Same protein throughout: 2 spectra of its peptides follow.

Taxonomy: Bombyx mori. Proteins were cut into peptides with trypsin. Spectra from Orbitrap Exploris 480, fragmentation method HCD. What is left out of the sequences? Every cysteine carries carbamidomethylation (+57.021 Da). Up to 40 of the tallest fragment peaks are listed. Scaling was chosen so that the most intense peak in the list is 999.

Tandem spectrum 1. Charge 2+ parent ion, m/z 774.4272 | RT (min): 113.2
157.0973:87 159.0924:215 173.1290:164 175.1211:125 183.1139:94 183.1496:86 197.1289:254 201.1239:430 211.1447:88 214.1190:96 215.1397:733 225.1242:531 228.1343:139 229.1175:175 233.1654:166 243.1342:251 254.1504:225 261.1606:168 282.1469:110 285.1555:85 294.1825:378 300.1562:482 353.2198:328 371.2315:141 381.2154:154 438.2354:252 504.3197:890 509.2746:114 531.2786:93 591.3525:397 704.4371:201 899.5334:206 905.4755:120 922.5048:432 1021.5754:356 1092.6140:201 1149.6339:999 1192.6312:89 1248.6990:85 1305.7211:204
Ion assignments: 294.1825 [y(2)+ +FK], 504.3197 [y(4)+ +PI], 591.3525 [y(5)+ +S], 704.4371 [y(6)+ +L], 922.5048 [y(7)+ +W(diox)], 1021.5754 [y(8)+ +V], 1092.6140 [y(9)+ +A], 1149.6339 [y(10)+ +G], 1248.6990 [y(11)+ +V], 1305.7211 [y(12)+ +G], 243.1342 [b(2)+ +EL], 300.1562 [b(3)+ +G], 905.4755 [y(7)-NH3+], 225.1242 [b(2)-H2O+], 282.1469 [b(3)-H2O+], 381.2154 [b(4)-H2O+], 438.2354 [b(5)-H2O+], 509.2746 [b(6)-H2O+], 215.1397 [a(2)+], 157.0973 [int GV], 173.1290 [int LS-CO], 183.1139 [int LS-H2O], 183.1496 [int PI-CO], 201.1239 [int LS], 211.1447 [int PI], 214.1190 [int GVG], 228.1343 [int VGA], 233.1654 [int IF-CO], 261.1606 [int IF], 285.1555 [int GVGA], 159.0924 [Imm-W]
Candidate: ELGVGAVW(diox)LSPIFK
Conf.: probable, 90%

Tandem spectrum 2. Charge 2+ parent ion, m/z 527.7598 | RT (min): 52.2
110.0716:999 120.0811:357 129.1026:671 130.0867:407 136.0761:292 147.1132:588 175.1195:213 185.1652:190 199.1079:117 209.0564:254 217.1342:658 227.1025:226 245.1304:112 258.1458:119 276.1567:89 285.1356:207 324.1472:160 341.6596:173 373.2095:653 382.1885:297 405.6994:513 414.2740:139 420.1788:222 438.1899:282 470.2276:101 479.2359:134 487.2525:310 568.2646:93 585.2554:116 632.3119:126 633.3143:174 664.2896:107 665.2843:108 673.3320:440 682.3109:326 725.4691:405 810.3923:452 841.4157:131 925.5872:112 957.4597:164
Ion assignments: 147.1132 [y(1)+ +K], 276.1567 [y(2)+ +E], 373.2095 [y(3)+ +P], 487.2525 [y(4)+ +N], 673.3320 [y(5)+ +W], 810.3923 [y(6)+ +H], 405.6994 [y(6)++], 957.4597 [y(7)+ +F], 479.2359 [y(7)++], 245.1304 [b(2)+ +PF], 382.1885 [b(3)+ +H], 568.2646 [b(4)+ +W], 682.3109 [b(5)+ +N], 341.6596 [b(5)++], 129.1026 [y(1)-H2O+], 130.0867 [y(1)-NH3+], 258.1458 [y(2)-H2O+], 470.2276 [y(4)-NH3+], 665.2843 [b(5)-NH3+], 217.1342 [a(2)+], 199.1079 [int PE-CO], 227.1025 [int PE], 285.1356 [int FH], 324.1472 [int HW], 438.1899 [int HWN], 585.2554 [int FHWN], 110.0716 [Imm-H], 120.0811 [Imm-F]
Candidate: PFHWNPEK
Conf.: secure, 99%

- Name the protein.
  alpha-glucosidase (BmMal1, H9J0L9).

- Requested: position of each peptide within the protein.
  ELGVGAVWLSPIFK (64-77), PFHWNPEK (437-444).

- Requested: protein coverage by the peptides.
  The protein has 579 residues and they cover 22 of them (4%).